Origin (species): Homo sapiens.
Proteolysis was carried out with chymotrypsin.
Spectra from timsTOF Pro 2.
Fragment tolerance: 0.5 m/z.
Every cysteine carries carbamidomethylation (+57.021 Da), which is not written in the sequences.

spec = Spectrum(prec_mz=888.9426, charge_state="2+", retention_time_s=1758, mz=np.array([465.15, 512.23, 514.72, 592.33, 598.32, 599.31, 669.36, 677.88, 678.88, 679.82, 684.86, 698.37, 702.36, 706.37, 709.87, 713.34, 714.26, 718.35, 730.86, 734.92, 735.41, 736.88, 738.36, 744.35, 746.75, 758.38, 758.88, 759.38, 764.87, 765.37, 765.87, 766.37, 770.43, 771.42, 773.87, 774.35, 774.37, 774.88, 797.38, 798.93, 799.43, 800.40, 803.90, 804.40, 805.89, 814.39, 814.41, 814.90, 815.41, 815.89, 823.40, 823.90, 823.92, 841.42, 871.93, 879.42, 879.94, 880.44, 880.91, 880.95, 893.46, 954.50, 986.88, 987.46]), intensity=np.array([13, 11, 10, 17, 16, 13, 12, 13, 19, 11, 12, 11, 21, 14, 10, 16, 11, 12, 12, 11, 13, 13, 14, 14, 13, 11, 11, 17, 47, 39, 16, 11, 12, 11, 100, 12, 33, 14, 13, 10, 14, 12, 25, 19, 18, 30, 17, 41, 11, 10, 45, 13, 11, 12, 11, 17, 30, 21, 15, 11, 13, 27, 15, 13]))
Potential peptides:
1) AVANNQDKLGFEDGSVL, probability 65%
Observed mass: 1775.871 Da
Interpreted peaks:
598.32 → b6
713.34 → b7
766.37 → y7
773.87 → b15(2+)
823.40 → y8
841.42 → b8
879.94 → parent-H2O(2+)
954.50 → b9